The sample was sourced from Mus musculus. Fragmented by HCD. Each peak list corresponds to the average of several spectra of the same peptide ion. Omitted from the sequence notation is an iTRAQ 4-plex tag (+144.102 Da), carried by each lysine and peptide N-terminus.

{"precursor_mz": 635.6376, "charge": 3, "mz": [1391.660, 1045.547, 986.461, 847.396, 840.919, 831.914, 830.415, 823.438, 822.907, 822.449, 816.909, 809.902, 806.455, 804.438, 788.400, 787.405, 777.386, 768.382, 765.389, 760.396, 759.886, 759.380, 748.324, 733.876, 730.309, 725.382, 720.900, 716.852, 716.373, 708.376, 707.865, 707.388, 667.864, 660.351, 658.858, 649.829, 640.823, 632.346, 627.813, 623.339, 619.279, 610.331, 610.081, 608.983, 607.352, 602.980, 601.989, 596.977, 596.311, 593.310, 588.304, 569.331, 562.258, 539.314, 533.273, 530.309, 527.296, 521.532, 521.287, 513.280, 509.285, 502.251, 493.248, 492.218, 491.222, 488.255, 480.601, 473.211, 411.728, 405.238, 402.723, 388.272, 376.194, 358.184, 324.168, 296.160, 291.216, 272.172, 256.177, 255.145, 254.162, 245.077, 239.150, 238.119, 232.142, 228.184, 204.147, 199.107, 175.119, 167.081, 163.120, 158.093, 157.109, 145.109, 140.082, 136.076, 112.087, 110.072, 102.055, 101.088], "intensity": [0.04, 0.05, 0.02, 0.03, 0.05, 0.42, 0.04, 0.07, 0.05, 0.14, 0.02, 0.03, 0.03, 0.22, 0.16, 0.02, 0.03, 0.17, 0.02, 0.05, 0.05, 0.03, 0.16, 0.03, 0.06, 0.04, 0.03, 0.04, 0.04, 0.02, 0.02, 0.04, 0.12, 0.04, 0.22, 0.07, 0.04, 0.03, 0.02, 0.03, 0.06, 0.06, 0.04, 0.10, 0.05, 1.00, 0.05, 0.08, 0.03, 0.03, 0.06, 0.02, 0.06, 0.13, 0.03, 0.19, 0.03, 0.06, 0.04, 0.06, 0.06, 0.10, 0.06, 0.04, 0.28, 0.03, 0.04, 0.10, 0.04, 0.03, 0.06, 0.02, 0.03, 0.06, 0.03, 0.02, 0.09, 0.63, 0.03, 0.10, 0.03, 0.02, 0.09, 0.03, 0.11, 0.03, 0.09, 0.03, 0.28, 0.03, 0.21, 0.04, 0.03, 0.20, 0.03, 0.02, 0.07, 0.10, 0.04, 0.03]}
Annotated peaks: 175.119: y1 +R, 272.172: y2 +P, 232.142: b1 +S, 376.194: b3 +GS, 491.222: b4 +D, 562.258: b5 +A, 619.279: b6 +G, 748.324: b7 +E, 847.396: b8 +V, 502.251: b9^2+ +R, 649.829: b12^2+ +PPT, 733.876: b14^2+ +PA, 157.109: y1-18, 158.093: y1-17, 254.162: y2-18, 255.145: y2-17, 509.285: y5-98, 610.331: y6-98, 707.388: y7-98, 804.438: y8-98, 402.723: y8-98^2+, 530.309: y10-98^2+, 623.339: y12-98^2+, 658.858: y13-98^2+, 716.373: y14-98^2+, 759.886: y15-98^2+, 788.400: y16-98^2+, 358.184: b3-18, 473.211: b4-18, 730.309: b7-18, 986.461: b9-17, 493.248: b9-18^2+, 640.823: b12-18^2+, 768.382: b15-98^2+, 816.909: b16-98^2+, 204.147: a1, 602.980: prec-98^3+, 199.107: int. PT, 228.184: int. VR-28, 256.177: int. VR, 296.160: int. PPT, 102.055: imm E, 112.087: imm R-17, 145.109: intact tag, 492.218: b4 13C, 760.396: y15-98^2+ 13C
Plausible peptides: {"SGSDAGEVRPPTPAS[+79.9663]PR": "fair", "SGSDAGEVRPPT[+79.9663]PASPR": "speculative"}
Same sequence; the site is what is uncertain.
Protein match: Signal-induced proliferation-associated protein 1 (Sipa1, P46062)